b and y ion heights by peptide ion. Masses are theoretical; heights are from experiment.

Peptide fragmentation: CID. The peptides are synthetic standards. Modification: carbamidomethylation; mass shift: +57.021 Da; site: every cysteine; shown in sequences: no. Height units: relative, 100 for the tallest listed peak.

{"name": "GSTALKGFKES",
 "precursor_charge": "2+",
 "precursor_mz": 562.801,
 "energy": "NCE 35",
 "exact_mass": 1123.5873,
 "mz": [235.092, 317.146, 363.187, 404.732, 430.230, 440.250, 445.758, 490.774, 510.256, 534.290, 567.277, 615.346, 695.372, 762.414, 808.456, 879.493, 890.509, 980.541],
 "intensity": [5, 9, 12, 3, 18, 9, 3, 22, 100, 7, 3, 5, 27, 22, 21, 10, 33, 2],
 "assignment": ["y2", "b4", "y3", "y7^2", "b5", "y8^2", "b9^2", "y9^2", "y4", "y10^2", "y5", "b7", "y6", "b8", "y7", "y8", "b9", "y9"]}

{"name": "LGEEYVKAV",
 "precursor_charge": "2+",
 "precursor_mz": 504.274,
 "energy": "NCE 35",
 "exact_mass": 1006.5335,
 "mz": [171.113, 189.123, 290.179, 300.155, 317.218, 410.216, 416.287, 419.221, 429.198, 445.735, 447.732, 579.350, 592.261, 691.330, 708.393, 819.425, 837.435, 890.462, 894.457],
 "intensity": [20, 31, 2, 25, 100, 13, 54, 14, 46, 36, 5, 75, 25, 71, 55, 54, 28, 60, 41],
 "assignment": ["b2", "y2", "y5^2", "b3", "y3", "b7^2", "y4", "y7^2", "b4", "b8^2", "y8^2", "y5", "b5", "b6", "y6", "b7", "y7", "b8", "y8"]}

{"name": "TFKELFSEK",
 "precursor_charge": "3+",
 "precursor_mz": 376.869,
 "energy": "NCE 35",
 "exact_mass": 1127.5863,
 "mz": [147.113, 182.097, 249.123, 253.634, 255.632, 276.155, 310.176, 312.174, 363.187, 377.218, 383.710, 427.226, 440.742, 491.748, 506.261, 510.256, 514.277, 619.345, 623.340, 752.383, 766.413],
 "intensity": [9, 4, 20, 3, 28, 6, 22, 7, 100, 3, 15, 4, 87, 11, 15, 50, 68, 19, 3, 4, 1],
 "assignment": ["y1", "y3^2", "b2", "b4^2", "y4^2", "y2", "b5^2", "y5^2", "y3", "b3", "b6^2", "b7^2", "y7^2", "b8^2", "b4", "y4", "y8^2", "b5", "y5", "y6", "b6"]}

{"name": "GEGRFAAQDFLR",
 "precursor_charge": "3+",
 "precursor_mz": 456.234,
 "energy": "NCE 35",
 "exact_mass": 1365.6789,
 "mz": [175.119, 187.071, 200.601, 244.093, 288.203, 309.653, 339.682, 345.172, 375.201, 400.194, 409.201, 410.719, 435.271, 466.715, 540.249, 547.262, 550.298, 562.304, 590.815, 596.791, 618.299, 678.357, 689.337, 749.394],
 "intensity": [3, 10, 2, 3, 7, 5, 14, 17, 8, 26, 29, 3, 17, 6, 3, 2, 45, 1, 100, 2, 12, 18, 13, 5],
 "assignment": ["y1", "b2", "b4^2", "b3", "y2", "b6^2", "y5^2", "b7^2", "y6^2", "b4", "b8^2", "y7^2", "y3", "b9^2", "b10^2", "b5", "y4", "y9^2", "y10^2", "b11^2", "b6", "y5", "b7", "y6"]}

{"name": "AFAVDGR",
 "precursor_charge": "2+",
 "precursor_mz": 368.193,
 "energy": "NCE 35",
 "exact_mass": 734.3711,
 "mz": [219.113, 232.140, 259.140, 290.150, 332.674, 347.167, 389.218, 446.236, 504.245, 517.273],
 "intensity": [48, 4, 2, 21, 5, 15, 7, 26, 3, 100],
 "assignment": ["b2", "y2", "y5^2", "b3", "y6^2", "y3", "b4", "y4", "b5", "y5"]}

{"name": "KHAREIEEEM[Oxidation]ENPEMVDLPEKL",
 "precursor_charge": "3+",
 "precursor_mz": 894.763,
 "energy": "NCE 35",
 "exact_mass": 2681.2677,
 "mz": [260.197, 389.239, 432.738, 486.292, 497.259, 561.781, 585.807, 599.376, 622.342, 635.298, 642.829, 699.820, 707.350, 714.403, 735.426, 756.841, 805.367, 813.472, 845.389, 864.469, 869.889, 935.409, 944.512, 984.943, 993.511, 1042.457, 1073.555, 1098.999, 1122.554, 1147.525, 1170.608, 1173.546, 1209.064, 1212.046, 1269.589, 1276.094, 1277.594, 1284.650, 1398.632, 1413.693, 1512.675],
 "intensity": [1, 1, 1, 31, 2, 4, 6, 22, 1, 7, 1, 8, 1, 12, 4, 52, 4, 10, 3, 4, 10, 14, 10, 23, 4, 49, 3, 100, 4, 4, 35, 2, 6, 21, 2, 1, 17, 7, 2, 2, 4],
 "assignment": ["y2", "y3", "b7^2", "y4", "b8^2", "b9^2", "y10^2", "y5", "b5", "b10^2", "y11^2", "b11^2", "y12^2", "y6", "b6", "b12^2", "b13^2", "y7", "y14^2", "b7", "b14^2", "b15^2", "y8", "b16^2", "b8", "b17^2", "y9", "b18^2", "b9", "b19^2", "y10", "y19^2", "y20^2", "b20^2", "b10", "b21^2", "y21^2", "y11", "b11", "y12", "b12"]}

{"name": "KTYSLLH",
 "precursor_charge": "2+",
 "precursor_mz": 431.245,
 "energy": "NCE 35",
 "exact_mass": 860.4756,
 "mz": [156.077, 230.150, 269.161, 316.674, 367.198, 382.245, 393.213, 469.277, 593.329, 632.340, 706.413, 733.388],
 "intensity": [52, 5, 9, 2, 2, 6, 3, 11, 5, 45, 50, 100],
 "assignment": ["y1", "b2", "y2", "y5^2", "y6^2", "y3", "b3", "y4", "b5", "y5", "b6", "y6"]}

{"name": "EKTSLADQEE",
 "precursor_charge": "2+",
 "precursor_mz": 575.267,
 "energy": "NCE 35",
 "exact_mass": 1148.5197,
 "mz": [258.145, 277.103, 373.190, 405.162, 446.225, 501.741, 510.746, 520.189, 559.309, 591.226, 630.346, 704.310, 745.373, 791.342, 873.431, 892.389, 1002.474],
 "intensity": [5, 20, 20, 15, 10, 30, 30, 100, 25, 30, 25, 15, 25, 10, 20, 30, 20],
 "assignment": ["b2", "y2", "b7^2", "y3", "b4", "b9^2", "y9^2", "y4", "b5", "y5", "b6", "y6", "b7", "y7", "b8", "y8", "b9"]}